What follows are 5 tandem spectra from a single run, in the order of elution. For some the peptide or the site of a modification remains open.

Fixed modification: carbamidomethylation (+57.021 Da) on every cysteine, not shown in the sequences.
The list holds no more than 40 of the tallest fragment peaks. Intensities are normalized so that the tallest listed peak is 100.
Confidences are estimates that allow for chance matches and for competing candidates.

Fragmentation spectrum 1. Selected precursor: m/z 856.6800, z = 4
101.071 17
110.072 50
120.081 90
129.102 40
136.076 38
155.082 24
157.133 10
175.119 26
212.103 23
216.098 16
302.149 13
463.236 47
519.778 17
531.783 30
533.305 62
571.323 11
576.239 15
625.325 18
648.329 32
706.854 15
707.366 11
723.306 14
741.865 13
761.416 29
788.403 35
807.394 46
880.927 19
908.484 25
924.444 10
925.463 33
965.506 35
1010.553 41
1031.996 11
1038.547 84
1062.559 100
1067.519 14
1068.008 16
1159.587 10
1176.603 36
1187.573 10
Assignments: 175.119: y1 +R | 533.305: y5 | 648.329: y6 +D | 761.416: y7 +L | 908.484: y8 +F | 965.506: y9 +G | 1062.559: y10 +P | 531.783: y10^2+ | 1176.603: y11 +N | 788.403: b8 | 925.463: b9 +H | 463.236: b9^2+ | 1038.547: b10 +I | 519.778: b10^2+ | 625.325: b12^2+ +PN | 706.854: b13^2+ +Y | 807.394: b15^2+ +SN | 880.927: b16^2+ +F | 924.444: b17^2+ +S | 1031.996: b19^2+ +SQ | 741.865: b14-NH3^2+ | 1010.553: a10 | 155.082: internal PG | 212.103: internal PN | 216.098: internal SQ | 302.149: internal PGF | 576.239: internal PNYSN | 723.306: internal PNYSNF | 101.071: Imm-Q | 110.072: Imm-H | 120.081: Imm-F | 136.076: Imm-Y
Candidate peptides:
1. ARPASSFAHIPNYSNFSSQAINPGFLDSGTIR via the M+1 peak, probability 0.90
Molecular formula: C152H228N44O47
Share of listed intensity explained: 90%
Bonds covered: 17 of 31

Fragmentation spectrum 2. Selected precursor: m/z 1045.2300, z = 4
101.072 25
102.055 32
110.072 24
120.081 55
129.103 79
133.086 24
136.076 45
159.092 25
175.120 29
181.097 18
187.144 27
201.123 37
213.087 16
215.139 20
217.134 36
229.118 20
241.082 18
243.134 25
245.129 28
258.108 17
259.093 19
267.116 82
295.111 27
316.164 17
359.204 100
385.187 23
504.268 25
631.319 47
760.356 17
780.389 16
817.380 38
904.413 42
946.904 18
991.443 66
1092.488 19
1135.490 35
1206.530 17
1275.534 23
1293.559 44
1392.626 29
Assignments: 175.120: y1 +R | 359.204: y3 +PS | 631.319: y6 +GSQ | 316.164: y6^2+ | 760.356: y7 +E | 817.380: y8 +G | 904.413: y9 +S | 991.443: y10 +S | 1092.488: y11 +T | 1206.530: y12 +N | 1293.559: y13 +S | 1392.626: y14 +V | 1275.534: y13-H2O | 201.123: internal LS | 217.134: internal PF-CO | 229.118: internal DI | 245.129: internal PF | 258.108: internal QE | 101.072: Imm-Q | 102.055: Imm-E | 120.081: Imm-F | 136.076: Imm-Y
Candidate peptides:
1. [+43.0058]-MYTDIQEPM[+15.9949]LSAAQEQFGGNPFASLVSNTSSGEGSQPSR, probability 0.55
2. [+43.0058]-M[+15.9949]YTDIQEPMLSAAQEQFGGNPFASLVSNTSSGEGSQPSR, probability 0.35

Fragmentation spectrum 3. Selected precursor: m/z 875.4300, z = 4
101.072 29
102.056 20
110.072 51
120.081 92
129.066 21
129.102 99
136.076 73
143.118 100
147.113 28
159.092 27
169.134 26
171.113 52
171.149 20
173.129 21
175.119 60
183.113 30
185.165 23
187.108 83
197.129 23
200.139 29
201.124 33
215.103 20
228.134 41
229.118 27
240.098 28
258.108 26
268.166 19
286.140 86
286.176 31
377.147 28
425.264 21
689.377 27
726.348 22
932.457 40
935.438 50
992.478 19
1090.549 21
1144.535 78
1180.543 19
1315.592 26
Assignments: 175.119: y1 +R | 425.264: y3 +LH | 689.377: y5 +TY | 932.457: y7 +NE | 1144.535: y9 +PD | 1315.592: y11 +GN | 935.438: y16^2+ | 1180.543: y20^2+ | 171.113: b2 +GI | 286.140: b3 +D | 143.118: a2 | 169.134: internal PV-CO | 187.108: internal VS | 197.129: internal PV | 200.139: internal QV-CO | 201.124: internal ID-CO | 215.103: internal DV | 228.134: internal QV | 229.118: internal ID | 240.098: internal EQ-H2O | 258.108: internal EQ | 268.166: internal VSV-H2O | 286.176: internal VSV | 101.072: Imm-Q | 102.056: Imm-E | 110.072: Imm-H | 120.081: Imm-F | 136.076: Imm-Y
Candidate peptides:
1. GIDVEQVSVVIN[+0.9840]FDLPVDKDGNPDNETYLHR, probability 0.85
2. other, probability 0.15
Molecular formula: C153H236N40O54
Share of listed intensity explained: 77%
Bonds covered: 10 of 30

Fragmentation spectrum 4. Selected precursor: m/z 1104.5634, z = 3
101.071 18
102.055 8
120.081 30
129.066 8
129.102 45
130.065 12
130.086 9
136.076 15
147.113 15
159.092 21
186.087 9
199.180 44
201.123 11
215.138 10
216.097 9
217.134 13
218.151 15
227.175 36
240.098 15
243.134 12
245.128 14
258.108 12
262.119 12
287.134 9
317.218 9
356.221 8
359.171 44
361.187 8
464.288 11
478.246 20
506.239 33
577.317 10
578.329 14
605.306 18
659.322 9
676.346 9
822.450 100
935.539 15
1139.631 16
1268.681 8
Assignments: 147.113: y1 +K | 218.151: y2 +A | 317.218: y3 +V | 464.288: y4 +F | 578.329: y5 +N | 822.450: y7 +PF | 935.539: y8 +I | 1139.631: y10 +GF | 1268.681: y11 +E | 227.175: b2 +IL | 356.221: b3 +E | 129.102: y1-H2O | 130.086: y1-NH3 | 201.123: y2-NH3 | 199.180: a2 | 186.087: internal GQ | 215.138: internal LT | 216.097: internal QS | 217.134: internal PF-CO | 240.098: internal EQ-H2O | 243.134: internal LE | 245.128: internal PF | 258.108: internal EQ | 262.119: internal FN | 287.134: internal AQS | 359.171: internal PFN | 361.187: internal NFV | 506.239: internal PFNF | 605.306: internal PFNFV | 676.346: internal PFNFVA | 101.071: Imm-Q | 102.055: Imm-E | 120.081: Imm-F | 159.092: Imm-W
Candidate peptides:
1. ILEQSGEWWKAQSLTTGQEGFIPFNFVAK, probability 0.90
Molecular formula: C155H227N37O44
Share of listed intensity explained: 90%
Bonds covered: 11 of 28

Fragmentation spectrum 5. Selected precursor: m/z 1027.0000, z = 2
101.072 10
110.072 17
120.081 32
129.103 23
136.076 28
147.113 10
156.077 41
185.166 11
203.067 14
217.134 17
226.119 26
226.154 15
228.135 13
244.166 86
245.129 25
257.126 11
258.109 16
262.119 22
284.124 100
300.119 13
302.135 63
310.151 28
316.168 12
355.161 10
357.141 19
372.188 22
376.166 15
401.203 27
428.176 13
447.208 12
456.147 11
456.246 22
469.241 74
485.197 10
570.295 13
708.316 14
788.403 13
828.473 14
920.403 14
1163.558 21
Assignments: 147.113: y1 +K | 244.166: y2 +P | 456.246: y4 +PD | 570.295: y5 +N | 788.403: y7 +AF | 1163.558: y10 +PFM | 203.067: b2 +DS | 302.135: b3 +V | 401.203: b4 +V | 129.103: y1-H2O | 226.154: y2-H2O | 284.124: b3-H2O | 217.134: internal PF-CO | 228.135: internal LN | 245.129: internal PF | 262.119: internal NF | 447.208: internal PFMA | 708.316: internal PFMAFN | 120.081: Imm-F
Candidate peptides:
1. DSVVLNFNPFMAFNPDPK via the M+1 peak, probability 0.90
Molecular formula: C95H138N22O27S
Share of listed intensity explained: 57%
Bonds covered: 9 of 17

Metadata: The material is from Homo sapiens. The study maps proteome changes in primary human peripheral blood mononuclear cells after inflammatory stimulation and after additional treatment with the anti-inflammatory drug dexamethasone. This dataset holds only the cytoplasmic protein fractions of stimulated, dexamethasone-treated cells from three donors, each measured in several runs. Sample details: material: peripheral blood mononuclear cells; treatment: inflammatory stimulation plus dexamethasone; extract: cytoplasmic proteins. For digestion, trypsin was used. Method used for fragmentation: HCD.